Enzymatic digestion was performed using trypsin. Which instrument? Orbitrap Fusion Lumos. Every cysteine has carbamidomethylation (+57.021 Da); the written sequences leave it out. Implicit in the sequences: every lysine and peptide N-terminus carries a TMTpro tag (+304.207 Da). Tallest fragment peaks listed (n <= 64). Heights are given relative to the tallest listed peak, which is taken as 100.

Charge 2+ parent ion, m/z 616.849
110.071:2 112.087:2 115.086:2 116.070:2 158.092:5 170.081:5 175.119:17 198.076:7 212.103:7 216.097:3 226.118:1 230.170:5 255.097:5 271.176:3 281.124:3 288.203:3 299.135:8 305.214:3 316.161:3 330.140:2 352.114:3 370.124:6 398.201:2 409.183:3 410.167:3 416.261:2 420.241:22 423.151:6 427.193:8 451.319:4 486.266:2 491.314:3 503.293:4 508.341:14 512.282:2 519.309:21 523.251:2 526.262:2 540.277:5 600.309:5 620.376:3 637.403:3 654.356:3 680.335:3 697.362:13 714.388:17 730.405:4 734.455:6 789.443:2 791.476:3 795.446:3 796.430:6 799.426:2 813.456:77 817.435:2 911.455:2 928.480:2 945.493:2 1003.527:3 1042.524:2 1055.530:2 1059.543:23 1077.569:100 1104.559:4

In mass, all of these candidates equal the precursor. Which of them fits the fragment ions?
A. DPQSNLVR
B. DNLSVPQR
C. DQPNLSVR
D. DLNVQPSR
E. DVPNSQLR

The answer is E, DVPNSQLR. Matched b and y ions stand at 3 for A, 3 for B, 3 for C, 3 for D and 11 for E.

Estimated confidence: 0.99
Annotated peaks: 112.087 -> immonium R-NH3; 158.092 -> y1-NH3; 175.119 -> y1; 212.103 -> int(PN); 216.097 -> int(SQ); 271.176 -> y2-NH3; 281.124 -> int(PNS-H2O); 288.203 -> y2; 299.135 -> int(PNS); 305.214 -> intact tag; 330.140 -> int(NSQ); 398.201 -> int(VPNS); 416.261 -> y3; 420.241 -> b1; 427.193 -> int(PNSQ); 486.266 -> y4-NH3; 491.314 -> a2; 503.293 -> y4; 519.309 -> b2; 540.277 -> int(PNSQL); 600.309 -> y5-NH3; 697.362 -> y6-NH3; 714.388 -> y6; 730.405 -> b4; 789.443 -> a5; 795.446 -> y7-H2O; 796.430 -> y7-NH3; 799.426 -> b5-H2O; 813.456 -> y7; 817.435 -> b5; 945.493 -> b6